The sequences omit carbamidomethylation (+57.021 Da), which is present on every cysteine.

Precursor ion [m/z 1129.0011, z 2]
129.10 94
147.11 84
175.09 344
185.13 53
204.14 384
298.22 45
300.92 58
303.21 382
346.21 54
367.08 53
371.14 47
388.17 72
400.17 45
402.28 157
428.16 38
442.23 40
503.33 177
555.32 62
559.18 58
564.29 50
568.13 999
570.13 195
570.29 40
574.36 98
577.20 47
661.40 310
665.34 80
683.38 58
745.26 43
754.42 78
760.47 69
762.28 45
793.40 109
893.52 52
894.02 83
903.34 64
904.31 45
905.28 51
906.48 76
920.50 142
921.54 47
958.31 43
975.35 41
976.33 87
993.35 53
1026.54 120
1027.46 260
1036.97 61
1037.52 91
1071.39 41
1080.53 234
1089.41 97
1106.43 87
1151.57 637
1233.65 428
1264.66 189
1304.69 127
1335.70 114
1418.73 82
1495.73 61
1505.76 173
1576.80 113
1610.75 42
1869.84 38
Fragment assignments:
| m/z | ion |
|---|---|
| 129.10 | y1-H2O |
| 147.11 | y1 |
| 185.13 | internal AI |
| 204.14 | y2 |
| 303.21 | y3 |
| 371.14 | b3-NH3 |
| 388.17 | b3 |
| 402.28 | y4 |
| 428.16 | b4-NH3 |
| 503.33 | y5 |
| 574.36 | y6 |
| 661.40 | y7 |
| 745.26 | b7-NH3 |
| 760.47 | y8 |
| 762.28 | b7 |
| 905.28 | b8-NH3 |
| 920.50 | y9 |
| 976.33 | b9-NH3 |
| 993.35 | b9 |
| 1027.46 | y19-H2O++ |
| 1080.53 | y10 |
| 1089.41 | b10-NH3 |
| 1106.43 | b10 |
| 1151.57 | y11 |
| 1264.66 | y12 |
| 1335.70 | y13 |
| 1495.73 | y14 |
| 1610.75 | y15 |
| 1869.84 | y18 |
Ranking:
* ANW(+15.99)GSDDCAIACCVSATVVGK: 70%

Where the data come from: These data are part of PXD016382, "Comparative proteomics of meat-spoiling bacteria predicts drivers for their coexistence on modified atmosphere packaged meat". The proteins were cleaved with trypsin. The measurements used Q Exactive HF-X as the mass spectrometer and HCD for fragmentation.